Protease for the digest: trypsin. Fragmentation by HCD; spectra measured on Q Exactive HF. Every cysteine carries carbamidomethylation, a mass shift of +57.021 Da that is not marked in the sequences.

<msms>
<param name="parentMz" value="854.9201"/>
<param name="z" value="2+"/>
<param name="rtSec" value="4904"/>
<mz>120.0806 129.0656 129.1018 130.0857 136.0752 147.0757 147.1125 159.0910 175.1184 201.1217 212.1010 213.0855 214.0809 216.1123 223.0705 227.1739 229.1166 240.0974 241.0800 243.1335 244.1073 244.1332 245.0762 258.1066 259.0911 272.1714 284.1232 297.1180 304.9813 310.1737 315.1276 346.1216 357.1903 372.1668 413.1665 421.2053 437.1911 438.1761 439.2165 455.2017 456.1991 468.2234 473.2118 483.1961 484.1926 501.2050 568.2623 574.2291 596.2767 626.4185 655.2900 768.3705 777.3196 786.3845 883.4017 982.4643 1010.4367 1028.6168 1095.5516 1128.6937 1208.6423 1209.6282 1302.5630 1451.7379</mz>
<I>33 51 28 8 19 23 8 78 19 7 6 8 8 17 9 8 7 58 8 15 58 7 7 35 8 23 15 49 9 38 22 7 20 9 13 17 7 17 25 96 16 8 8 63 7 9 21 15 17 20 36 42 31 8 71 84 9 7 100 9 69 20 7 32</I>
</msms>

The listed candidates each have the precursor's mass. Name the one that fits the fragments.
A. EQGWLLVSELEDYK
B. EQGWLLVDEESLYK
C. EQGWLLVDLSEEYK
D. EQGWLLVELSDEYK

Answer: C

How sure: very strong, 99%
Annotation: y1-H2O = 129.1018, y1-NH3 = 130.0857, immonium Y = 136.0752, y1 = 147.1125, immonium W = 159.0910, int LS = 201.1217, int GW-CO = 216.1123, int LL = 227.1739, int DL = 229.1166, b2-H2O = 240.0974, b2-NH3 = 241.0800, int GW = 244.1073, b2 = 258.1066, int EE = 259.0911, b3-H2O = 297.1180, y2 = 310.1737, b3 = 315.1276, int SEE = 346.1216, int GWL = 357.1903, int QGW = 372.1668, y3-H2O = 421.2053, y3 = 439.2165, a4 = 473.2118, b4-H2O = 483.1961, b4 = 501.2050, y4 = 568.2623, b5-H2O = 596.2767, y5 = 655.2900, y6 = 768.3705, y7 = 883.4017, y8 = 982.4643, y9 = 1095.5516, y10 = 1208.6423, y12 = 1451.7379